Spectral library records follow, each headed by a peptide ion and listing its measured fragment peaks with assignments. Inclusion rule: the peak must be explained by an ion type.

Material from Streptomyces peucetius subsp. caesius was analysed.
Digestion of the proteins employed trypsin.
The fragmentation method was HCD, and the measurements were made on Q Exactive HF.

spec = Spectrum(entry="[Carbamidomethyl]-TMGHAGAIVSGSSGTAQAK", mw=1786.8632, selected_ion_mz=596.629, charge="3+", ions={129.102: (100, "y1-H2O"), 130.087: (13, "y1-NH3"), 145.061: (19, "internal SG"), 147.113: (18, "y1"), 159.077: (11, "b1"), 169.098: (13, "internal VS-H2O"), 187.109: (30, "internal VS"), 200.103: (17, "internal AQ"), 218.151: (22, "y2"), 329.183: (13, "y3-NH3"), 346.210: (11, "y3"), 417.245: (16, "y4"), 484.198: (18, "b4"), 518.296: (12, "y5"), 555.233: (16, "b5"), 557.312: (15, "y6-H2O"), 575.315: (53, "y6"), 612.255: (15, "b6"), 655.296: (17, "a7"), 662.342: (39, "y7"), 683.293: (100, "b7"), 749.376: (25, "y8"), 768.386: (28, "a8"), 788.377: (13, "y9-H2O"), 796.378: (93, "b8"), 806.403: (43, "y9"), 875.418: (18, "y10-H2O"), 893.433: (62, "y10"), 895.443: (33, "b9")})
Estimated probability: 85%